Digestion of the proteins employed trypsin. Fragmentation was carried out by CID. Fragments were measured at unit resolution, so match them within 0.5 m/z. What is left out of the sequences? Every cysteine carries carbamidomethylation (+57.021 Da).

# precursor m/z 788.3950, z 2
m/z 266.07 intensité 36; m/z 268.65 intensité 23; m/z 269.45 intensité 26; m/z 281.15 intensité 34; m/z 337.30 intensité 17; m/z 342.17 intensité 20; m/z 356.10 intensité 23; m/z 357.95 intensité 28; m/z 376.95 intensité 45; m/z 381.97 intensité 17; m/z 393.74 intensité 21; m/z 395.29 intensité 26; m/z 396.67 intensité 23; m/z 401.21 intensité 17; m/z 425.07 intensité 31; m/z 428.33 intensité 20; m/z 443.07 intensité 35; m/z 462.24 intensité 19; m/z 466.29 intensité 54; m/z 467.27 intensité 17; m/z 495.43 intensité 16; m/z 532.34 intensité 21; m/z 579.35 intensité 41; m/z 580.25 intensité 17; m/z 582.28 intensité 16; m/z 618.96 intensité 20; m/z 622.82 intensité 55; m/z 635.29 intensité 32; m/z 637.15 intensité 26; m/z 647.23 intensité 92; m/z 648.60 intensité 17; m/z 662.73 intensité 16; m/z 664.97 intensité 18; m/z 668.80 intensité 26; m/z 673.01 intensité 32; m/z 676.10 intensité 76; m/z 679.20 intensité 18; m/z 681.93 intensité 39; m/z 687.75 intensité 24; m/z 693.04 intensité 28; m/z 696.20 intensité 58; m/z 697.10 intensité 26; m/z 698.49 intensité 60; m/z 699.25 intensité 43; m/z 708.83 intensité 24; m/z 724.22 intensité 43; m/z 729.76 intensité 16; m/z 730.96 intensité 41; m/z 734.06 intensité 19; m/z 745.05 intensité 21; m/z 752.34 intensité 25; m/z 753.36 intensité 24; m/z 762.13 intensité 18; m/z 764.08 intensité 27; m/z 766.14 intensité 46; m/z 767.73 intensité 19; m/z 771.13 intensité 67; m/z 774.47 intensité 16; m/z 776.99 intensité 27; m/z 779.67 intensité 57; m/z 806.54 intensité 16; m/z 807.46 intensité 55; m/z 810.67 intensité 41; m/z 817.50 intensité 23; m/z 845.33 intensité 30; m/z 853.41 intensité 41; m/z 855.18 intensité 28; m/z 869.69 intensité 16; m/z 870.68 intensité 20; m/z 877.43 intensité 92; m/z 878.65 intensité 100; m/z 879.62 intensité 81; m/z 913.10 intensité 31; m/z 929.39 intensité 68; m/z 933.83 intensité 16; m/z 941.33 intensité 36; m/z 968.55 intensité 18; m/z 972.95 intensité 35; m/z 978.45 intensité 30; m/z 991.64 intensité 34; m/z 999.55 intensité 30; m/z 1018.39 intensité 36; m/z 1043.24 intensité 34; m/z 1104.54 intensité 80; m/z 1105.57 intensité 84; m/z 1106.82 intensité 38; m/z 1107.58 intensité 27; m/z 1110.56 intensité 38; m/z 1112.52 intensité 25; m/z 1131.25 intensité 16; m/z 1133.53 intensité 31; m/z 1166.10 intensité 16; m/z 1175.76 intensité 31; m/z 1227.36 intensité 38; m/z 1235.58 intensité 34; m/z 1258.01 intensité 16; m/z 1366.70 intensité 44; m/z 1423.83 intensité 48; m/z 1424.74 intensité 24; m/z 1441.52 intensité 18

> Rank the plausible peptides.
DPETGFYMLQLAGK[Label:13C(6)]
Confidence: 0.99

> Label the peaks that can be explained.
281.15: y3, 342.17: b3, 443.07: b4, 635.29: y6, 647.23: b6, 730.96: y13^2, 779.67: precursor-H2O^2, 929.39: y8, 941.33: b8, 1133.53: y10, 1366.70: b12, 1423.83: b13, 1424.74: b13 M+1